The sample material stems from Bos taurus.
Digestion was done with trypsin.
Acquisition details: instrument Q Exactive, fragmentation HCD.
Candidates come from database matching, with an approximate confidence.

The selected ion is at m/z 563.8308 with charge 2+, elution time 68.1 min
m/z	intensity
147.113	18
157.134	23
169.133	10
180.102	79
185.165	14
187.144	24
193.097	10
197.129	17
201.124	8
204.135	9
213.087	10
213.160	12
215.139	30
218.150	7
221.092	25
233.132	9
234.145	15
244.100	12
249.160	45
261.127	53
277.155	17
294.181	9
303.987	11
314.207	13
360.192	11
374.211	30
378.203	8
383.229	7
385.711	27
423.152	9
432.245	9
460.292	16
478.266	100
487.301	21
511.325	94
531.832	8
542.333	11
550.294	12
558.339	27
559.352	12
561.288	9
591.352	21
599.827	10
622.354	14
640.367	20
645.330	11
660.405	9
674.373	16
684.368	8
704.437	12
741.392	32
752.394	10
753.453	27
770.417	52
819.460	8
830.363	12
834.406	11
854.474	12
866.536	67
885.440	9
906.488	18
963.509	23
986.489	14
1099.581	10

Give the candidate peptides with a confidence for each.
IM(+15.99)LLEPPVAK
Probability: 0.99

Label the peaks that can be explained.
| m/z | ion |
|---|---|
| 147.113 | y1+ |
| 197.129 | b2-CH4SO+ |
| 201.124 | y2-NH3+ |
| 218.150 | y2+ |
| 233.132 | a2+ |
| 261.127 | b2+ |
| 294.181 | int PPV |
| 374.211 | b3+ |
| 511.325 | y5+ |
| 531.832 | p-CH4SO++ |
| 622.354 | y6-H2O+ |
| 640.367 | y6+ |
| 753.453 | y7+ |
| 866.536 | y8+ |
Another precursor seems to contribute: IREVADGLC(+57.02)LEVEGK [z=3] - y2+ 204.135, y4+ 432.245, y5+ 561.288, y6+ 674.373, b6+ 684.368, b7+ 741.392, y7+ 834.406, b8+ 854.474